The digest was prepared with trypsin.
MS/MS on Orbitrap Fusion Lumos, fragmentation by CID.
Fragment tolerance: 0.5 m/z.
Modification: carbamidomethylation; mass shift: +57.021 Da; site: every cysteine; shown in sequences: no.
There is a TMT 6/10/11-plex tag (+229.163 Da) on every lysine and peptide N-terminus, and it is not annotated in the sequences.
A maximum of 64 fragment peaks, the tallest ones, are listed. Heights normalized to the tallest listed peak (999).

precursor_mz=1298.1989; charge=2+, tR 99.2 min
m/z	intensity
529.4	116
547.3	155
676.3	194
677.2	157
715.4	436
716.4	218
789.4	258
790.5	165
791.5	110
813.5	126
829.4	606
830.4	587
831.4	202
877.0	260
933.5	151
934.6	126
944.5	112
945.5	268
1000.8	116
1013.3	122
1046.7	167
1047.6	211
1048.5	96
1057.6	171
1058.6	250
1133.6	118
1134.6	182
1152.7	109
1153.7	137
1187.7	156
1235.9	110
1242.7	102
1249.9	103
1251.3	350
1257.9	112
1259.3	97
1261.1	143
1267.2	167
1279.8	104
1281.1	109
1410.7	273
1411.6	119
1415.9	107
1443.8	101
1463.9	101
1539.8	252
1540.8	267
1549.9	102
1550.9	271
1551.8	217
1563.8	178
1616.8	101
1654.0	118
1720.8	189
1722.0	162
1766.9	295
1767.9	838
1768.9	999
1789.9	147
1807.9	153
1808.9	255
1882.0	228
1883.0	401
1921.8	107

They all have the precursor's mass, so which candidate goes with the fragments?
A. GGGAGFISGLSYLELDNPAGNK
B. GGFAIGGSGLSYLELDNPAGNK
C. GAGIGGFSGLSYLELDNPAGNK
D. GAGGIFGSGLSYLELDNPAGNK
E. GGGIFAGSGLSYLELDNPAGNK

The answer is A, GGGAGFISGLSYLELDNPAGNK. Totals of matched b and y ions: 13 for A, 11 for B, 11 for C, 11 for D and 11 for E.

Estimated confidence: high, 99%
What each peak is: y3 = 547.3; b6 = 676.3; y5 = 715.4; y5 isotope = 716.4; b7 = 789.4; b7 isotope = 790.5; y6 = 829.4; b9 = 933.5; y7 = 944.5; b10 = 1046.7; y8 = 1057.6; b11 = 1133.6; y12 = 1549.9; b16 = 1766.9; y15-NH3 = 1789.9